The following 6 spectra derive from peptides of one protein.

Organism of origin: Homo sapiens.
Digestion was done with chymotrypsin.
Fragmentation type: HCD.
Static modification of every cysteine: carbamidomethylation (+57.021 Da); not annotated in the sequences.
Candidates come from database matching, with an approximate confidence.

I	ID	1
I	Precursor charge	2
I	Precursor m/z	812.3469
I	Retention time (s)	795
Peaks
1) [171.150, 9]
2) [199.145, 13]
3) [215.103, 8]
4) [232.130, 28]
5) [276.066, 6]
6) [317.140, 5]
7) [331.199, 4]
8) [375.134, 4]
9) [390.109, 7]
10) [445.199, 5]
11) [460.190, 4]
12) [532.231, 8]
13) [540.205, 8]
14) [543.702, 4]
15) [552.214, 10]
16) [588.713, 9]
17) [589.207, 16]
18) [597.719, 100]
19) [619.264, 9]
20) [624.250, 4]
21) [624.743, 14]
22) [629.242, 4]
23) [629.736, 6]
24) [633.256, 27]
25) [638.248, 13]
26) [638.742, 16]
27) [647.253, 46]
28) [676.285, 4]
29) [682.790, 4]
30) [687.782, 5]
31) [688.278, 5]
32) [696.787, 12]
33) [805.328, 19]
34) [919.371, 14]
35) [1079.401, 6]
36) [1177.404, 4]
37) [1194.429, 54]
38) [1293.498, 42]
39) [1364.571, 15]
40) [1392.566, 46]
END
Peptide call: CRQSSGENCDVVVN
Match probability: 99%
Ions assigned:
  232.130 y2
  331.199 y3
  317.140 b2
  445.199 b3
  532.231 b4
  619.264 b5
  676.285 b6
  805.328 b7
  919.371 b8
  460.190 b8²⁺
  1079.401 b9
  540.205 b9²⁺
  1194.429 b10
  597.719 b10²⁺
  1293.498 b11
  647.253 b11²⁺
  1392.566 b12
  696.787 b12²⁺
  215.103 y2-NH3
  1177.404 b10-NH3
  588.713 b10-H2O²⁺
  589.207 b10-NH3²⁺
  638.248 b11-H2O²⁺
  638.742 b11-NH3²⁺
  687.782 b12-H2O²⁺
  688.278 b12-NH3²⁺
  1364.571 a12
  171.150 VV-CO internal
  199.145 VV internal
  276.066 CD internal
  375.134 CDV internal
  390.109 NCD internal

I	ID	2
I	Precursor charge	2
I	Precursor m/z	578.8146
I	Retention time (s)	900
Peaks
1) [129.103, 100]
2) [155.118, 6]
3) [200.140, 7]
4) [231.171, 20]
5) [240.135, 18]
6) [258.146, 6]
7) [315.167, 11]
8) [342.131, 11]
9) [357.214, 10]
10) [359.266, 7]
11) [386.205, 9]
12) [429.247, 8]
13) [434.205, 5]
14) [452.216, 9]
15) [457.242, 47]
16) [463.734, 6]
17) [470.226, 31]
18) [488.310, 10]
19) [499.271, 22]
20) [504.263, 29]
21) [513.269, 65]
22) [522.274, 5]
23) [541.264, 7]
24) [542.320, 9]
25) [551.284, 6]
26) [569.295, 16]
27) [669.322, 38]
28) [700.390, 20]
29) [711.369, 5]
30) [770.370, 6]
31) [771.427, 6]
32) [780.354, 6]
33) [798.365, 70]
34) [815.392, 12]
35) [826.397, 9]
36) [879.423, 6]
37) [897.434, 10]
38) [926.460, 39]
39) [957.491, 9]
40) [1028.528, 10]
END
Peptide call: KADAAPDEKVL
Match probability: 99%
Ions assigned:
  231.171 y2
  359.266 y3
  488.310 y4
  700.390 y6
  771.427 y7
  957.491 y9
  1028.528 y10
  200.140 b2
  315.167 b3
  386.205 b4
  457.242 b5
  669.322 b7
  798.365 b8
  926.460 b9
  463.734 b9²⁺
  513.269 b10²⁺
  780.354 b8-H2O
  504.263 b10-H2O²⁺
  429.247 a5
  770.370 a8
  240.135 AAP internal
  258.146 EK internal
  342.131 PDE internal
  357.214 EKV internal
  470.226 PDEK internal
  569.295 PDEKV internal

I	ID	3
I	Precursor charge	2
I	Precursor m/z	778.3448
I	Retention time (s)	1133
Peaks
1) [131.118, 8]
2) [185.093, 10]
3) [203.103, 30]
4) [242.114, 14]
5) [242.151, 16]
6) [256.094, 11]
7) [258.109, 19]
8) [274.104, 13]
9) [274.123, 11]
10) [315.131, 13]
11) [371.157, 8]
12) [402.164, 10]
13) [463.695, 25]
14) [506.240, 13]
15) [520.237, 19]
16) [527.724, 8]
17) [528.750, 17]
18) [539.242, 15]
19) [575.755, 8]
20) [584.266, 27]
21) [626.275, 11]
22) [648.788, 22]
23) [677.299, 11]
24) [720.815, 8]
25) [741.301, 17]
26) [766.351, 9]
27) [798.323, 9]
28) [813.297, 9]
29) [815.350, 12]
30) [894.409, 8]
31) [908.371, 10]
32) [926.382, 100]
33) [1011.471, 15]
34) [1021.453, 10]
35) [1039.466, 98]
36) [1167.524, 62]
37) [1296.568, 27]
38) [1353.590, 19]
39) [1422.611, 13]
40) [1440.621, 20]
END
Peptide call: LCGAHSDGQLQEGSP
Match probability: 99%
Ions assigned:
  203.103 y2
  274.123 b2
  539.242 b5
  626.275 b6
  741.301 b7
  371.157 b7²⁺
  798.323 b8
  926.382 b9
  463.695 b9²⁺
  1039.466 b10
  520.237 b10²⁺
  1167.524 b11
  584.266 b11²⁺
  1296.568 b12
  648.788 b12²⁺
  1353.590 b13
  677.299 b13²⁺
  1440.621 b14
  720.815 b14²⁺
  185.093 y2-H2O
  242.114 y3-H2O
  908.371 b9-H2O
  1021.453 b10-H2O
  575.755 b11-NH3²⁺
  1422.611 b14-H2O
  1011.471 a10
  242.151 QL internal
  256.094 EGS-H2O internal
  258.109 QE internal
  274.104 EGS internal
  315.131 QEG internal
  402.164 QEGS internal

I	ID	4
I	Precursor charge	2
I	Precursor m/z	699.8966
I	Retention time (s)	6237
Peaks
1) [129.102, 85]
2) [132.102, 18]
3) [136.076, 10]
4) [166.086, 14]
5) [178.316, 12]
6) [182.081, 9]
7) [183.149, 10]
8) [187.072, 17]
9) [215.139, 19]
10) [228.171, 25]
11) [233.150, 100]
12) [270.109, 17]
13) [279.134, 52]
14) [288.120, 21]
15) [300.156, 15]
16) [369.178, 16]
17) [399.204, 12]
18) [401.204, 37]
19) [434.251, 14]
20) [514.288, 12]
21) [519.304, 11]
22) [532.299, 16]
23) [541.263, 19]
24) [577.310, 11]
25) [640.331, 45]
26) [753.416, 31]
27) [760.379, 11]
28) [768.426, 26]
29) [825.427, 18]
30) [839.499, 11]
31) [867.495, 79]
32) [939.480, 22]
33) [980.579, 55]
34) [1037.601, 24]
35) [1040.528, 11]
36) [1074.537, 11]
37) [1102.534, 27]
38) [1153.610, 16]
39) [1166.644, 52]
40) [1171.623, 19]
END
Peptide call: KVPGN[Deamidated]VTAVLGETL
Match probability: 85%
Ions assigned:
  132.102 y1
  233.150 y2
  532.299 y5
  1171.623 y12
  228.171 b2
  768.426 b8
  867.495 b9
  434.251 b9²⁺
  980.579 b10
  1037.601 b11
  519.304 b11²⁺
  1166.644 b12
  215.139 y2-H2O
  401.204 y4-H2O
  514.288 y5-H2O
  1153.610 y12-H2O
  839.499 a9
  187.072 GE internal
  270.109 PGN[Deamidated] internal
  288.120 GET internal
  300.156 LGE internal
  369.178 VPGN[Deamidated] internal
  541.263 PGN[Deamidated]VTA internal

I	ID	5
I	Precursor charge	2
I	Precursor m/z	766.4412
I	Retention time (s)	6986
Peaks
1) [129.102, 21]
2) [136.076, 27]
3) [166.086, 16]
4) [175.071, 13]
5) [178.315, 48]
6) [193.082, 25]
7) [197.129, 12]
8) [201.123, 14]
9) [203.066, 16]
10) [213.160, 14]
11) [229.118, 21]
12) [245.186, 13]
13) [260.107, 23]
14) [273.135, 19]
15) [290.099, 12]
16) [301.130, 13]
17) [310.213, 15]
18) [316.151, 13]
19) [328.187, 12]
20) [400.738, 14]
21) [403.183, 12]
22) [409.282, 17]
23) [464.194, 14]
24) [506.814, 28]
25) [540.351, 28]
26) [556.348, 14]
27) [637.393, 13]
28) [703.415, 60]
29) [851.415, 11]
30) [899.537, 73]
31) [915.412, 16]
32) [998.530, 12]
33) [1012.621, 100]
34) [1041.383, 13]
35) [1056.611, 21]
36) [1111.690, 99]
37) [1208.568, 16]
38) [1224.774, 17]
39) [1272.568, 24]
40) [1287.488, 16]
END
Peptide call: KQIGLYPVLVIDSS
Match probability: 99%
Ions assigned:
  193.082 y2
  540.351 b5
  703.415 b6
  400.738 b7²⁺
  899.537 b8
  1012.621 b9
  506.814 b9²⁺
  1111.690 b10
  556.348 b10²⁺
  1224.774 b11
  175.071 y2-H2O
  290.099 y3-H2O
  403.183 y4-H2O
  197.129 PV internal
  201.123 ID-CO internal
  203.066 DS internal
  213.160 VL internal
  229.118 ID internal
  310.213 PVL internal
  316.151 IDS internal
  328.187 VID internal
  409.282 PVLV internal
  637.393 PVLVID internal
  136.076 imm(Y)

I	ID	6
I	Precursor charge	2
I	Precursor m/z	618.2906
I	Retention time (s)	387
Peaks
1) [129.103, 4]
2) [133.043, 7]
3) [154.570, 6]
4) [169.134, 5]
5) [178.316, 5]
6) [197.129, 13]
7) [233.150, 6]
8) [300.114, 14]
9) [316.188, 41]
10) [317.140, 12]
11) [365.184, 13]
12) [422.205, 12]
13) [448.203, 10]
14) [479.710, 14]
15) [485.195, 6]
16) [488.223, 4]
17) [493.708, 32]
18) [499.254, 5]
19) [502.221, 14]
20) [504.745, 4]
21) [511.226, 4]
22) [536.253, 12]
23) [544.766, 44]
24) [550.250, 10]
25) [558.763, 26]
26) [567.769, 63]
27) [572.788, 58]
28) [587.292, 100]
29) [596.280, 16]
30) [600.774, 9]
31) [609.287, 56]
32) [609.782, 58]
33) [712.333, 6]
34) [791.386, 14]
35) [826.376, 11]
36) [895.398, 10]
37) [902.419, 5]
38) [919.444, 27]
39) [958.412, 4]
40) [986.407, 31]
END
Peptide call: CRQGARGGCIT
Match probability: 99%
Ions assigned:
  233.150 y2
  791.386 y8
  919.444 y9
  317.140 b2
  502.221 b4
  365.184 b6²⁺
  422.205 b8²⁺
  558.763 b10²⁺
  902.419 y9-NH3
  300.114 b2-NH3
  485.195 b4-NH3
  712.333 b6-NH3
  826.376 b8-NH3
  986.407 b9-NH3
  493.708 b9-NH3²⁺
  550.250 b10-NH3²⁺
  133.043 a1
  609.287 precursor-H2O²⁺
  609.782 precursor-NH3²⁺

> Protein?
Polymeric immunoglobulin receptor (PIGR, P01833).

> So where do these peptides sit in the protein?
CRQGARGGCIT (56-66), KQIGLYPVLVIDSS (167-180), CRQSSGENCDVVVN (271-284), LCGAHSDGQLQEGSP (324-338), KVPGNVTAVLGETL (465-478), KADAAPDEKVL (577-587).

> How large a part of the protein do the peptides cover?
79/764 residues (10%).